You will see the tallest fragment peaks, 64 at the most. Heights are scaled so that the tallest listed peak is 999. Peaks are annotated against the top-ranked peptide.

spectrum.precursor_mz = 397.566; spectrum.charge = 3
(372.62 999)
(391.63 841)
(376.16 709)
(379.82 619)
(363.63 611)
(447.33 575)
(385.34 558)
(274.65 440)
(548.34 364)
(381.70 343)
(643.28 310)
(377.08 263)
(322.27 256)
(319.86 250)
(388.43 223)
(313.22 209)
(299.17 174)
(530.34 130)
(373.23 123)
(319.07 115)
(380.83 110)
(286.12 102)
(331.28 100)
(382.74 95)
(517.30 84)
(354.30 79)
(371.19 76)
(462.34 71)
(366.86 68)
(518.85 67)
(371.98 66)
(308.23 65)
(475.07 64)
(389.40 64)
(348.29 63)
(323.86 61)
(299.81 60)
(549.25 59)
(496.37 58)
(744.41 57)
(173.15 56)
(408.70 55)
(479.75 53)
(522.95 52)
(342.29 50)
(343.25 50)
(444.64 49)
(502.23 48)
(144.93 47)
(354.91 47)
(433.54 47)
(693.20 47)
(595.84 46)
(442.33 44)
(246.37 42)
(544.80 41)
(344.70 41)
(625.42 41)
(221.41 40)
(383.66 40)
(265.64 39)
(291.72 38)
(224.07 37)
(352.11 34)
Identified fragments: b7^2 372.62, parent-H2O^3 391.63, y1 376.16, b7-H2O^2 363.63, y2 447.33, y3^2 274.65, y3 548.34, y5^2 381.70, b6 643.28, b6^2 or y4-H2O^2 322.27, b6-H2O^2 313.22, b5 or y3-H2O 530.34, y4^2 331.28, y3 M+1 549.25
Sequence: HHGPTITAK(tmt) [99%]
PTMs: a TMT 6/10/11-plex tag on K9
Chemical formula: C50[13C]4H88N15[15N]O14
Calculated mass: 1189.6770 Da
Explained intensity: 56%
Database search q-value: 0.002
Protein match: Protein AMBP (AMBP, P02760)
Protein's organism: Homo sapiens
Observed mass: 1189.676 Da

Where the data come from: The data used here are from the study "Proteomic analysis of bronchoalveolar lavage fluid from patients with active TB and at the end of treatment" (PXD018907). Sample from Homo sapiens. Conditions of this sample: material: bronchoalveolar lavage fluid supernatant; mixed groups: active TB pretreatment and end of treatment in one TMT set; extract: albumin and IgG depleted, C18 StageTip fractionated peptides; fraction: fraction 3. For digestion, trypsin was used. Measured on Orbitrap Fusion Lumos (CID). Expect fragment mass errors of up to 0.5 m/z.